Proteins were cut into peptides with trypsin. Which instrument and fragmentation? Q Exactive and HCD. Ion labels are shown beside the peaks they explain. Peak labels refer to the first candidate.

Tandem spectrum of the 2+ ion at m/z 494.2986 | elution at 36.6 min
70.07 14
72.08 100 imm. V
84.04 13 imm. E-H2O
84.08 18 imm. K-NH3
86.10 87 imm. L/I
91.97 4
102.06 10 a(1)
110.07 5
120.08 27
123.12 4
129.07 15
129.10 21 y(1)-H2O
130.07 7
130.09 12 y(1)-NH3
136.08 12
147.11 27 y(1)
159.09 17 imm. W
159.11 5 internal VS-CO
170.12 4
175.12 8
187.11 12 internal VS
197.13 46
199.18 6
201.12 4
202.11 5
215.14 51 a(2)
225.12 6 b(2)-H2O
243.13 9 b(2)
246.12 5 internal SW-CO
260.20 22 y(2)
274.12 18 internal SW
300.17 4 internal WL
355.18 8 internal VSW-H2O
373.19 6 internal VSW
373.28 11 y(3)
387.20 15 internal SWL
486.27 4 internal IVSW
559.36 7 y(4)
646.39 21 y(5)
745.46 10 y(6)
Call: EIVSWLLK
ID confidence: 0.95
Chemical formula: C48H78N10O12; Precursor error: +2.6 ppm; Matched intensity: 77%; Measured neutral mass: 986.583 Da; Stretches of unproven order: E1-I2